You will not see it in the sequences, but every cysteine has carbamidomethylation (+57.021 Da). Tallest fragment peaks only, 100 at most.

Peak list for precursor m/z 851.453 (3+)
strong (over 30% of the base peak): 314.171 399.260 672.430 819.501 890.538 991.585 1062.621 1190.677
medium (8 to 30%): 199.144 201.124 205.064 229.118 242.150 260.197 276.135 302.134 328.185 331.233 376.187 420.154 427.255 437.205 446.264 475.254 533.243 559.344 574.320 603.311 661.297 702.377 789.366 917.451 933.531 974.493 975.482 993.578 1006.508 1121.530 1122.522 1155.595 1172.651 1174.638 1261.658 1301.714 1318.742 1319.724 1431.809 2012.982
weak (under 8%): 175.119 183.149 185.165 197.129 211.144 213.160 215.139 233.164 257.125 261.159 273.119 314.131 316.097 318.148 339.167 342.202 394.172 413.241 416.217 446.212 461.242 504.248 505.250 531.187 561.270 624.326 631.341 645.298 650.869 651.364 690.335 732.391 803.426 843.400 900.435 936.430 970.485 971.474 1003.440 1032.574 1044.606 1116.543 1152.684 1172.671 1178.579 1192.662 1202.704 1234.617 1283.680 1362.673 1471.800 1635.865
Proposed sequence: VVDIFQSQGM[+15.9949]IQQATAFLLDALK
Confidence: near certain, 99%
PTMs: oxidation on M10
Chemical formula: C115H186N28O35S
Theoretical neutral mass: 2551.3356 Da
Intensity explained: 73%
Backbone bonds with an ion: 19 of 22
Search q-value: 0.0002
Protein match: Clathrin heavy chain (SMACR_05963, A0A8S8ZQY1)
Location: 553-575
Taxon: Sordaria macrospora
Residues the ladder does not order: S7-Q8, L22-K23
Peaks accounted for: 199.144 (b2), 201.124 (internal DI-CO), 205.064 (internal GM[+15.9949]), 229.118 (internal DI), 233.164 (internal IF-CO), 242.150 (internal IQ), 257.125 (internal QQ), 260.197 (y2), 261.159 (internal IF), 273.119 (internal SQG), 276.135 (internal FQ), 314.171 (b3), 318.148 (internal GM[+15.9949]I), 328.185 (internal VDI), 331.233 (y3), 342.202 (internal LLD), 376.187 (internal DIF), 399.260 (a4), 413.241 (internal LLDA), 420.154 (internal SQGM[+15.9949]), 427.255 (b4), 446.264 (y4), 475.254 (internal VDIF), 504.248 (internal DIFQ), 559.344 (y5), 574.320 (b5), 650.869 (y12-H2O++), 651.364 (y12-NH3++), 672.430 (y6), 702.377 (b6), 819.501 (y7), 890.538 (y8), 900.435 (b8-NH3), 974.493 (b9), 991.585 (y9), 1044.606 (y10-H2O), 1062.621 (y10), 1121.530 (b10), 1172.671 (y11-H2O), 1190.677 (y11), 1234.617 (b11), 1301.714 (y12-NH3), 1318.742 (y12), 1362.673 (b12), 1431.809 (y13), 1635.865 (y15)

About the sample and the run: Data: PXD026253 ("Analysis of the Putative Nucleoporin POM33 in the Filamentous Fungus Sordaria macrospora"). Sampled organism(s): Sordaria macrospora. The sample: material: mycelium; medium: biomalt maize medium (BMM), liquid; time: 3 days growth; extract: anti-TagRFP-T pulldown, in-gel tryptic digest. Enzymatic digestion was performed using trypsin. Mass spectrometer: Q Exactive HF. The software merged each recognised isotope cluster into one peak at charge 1.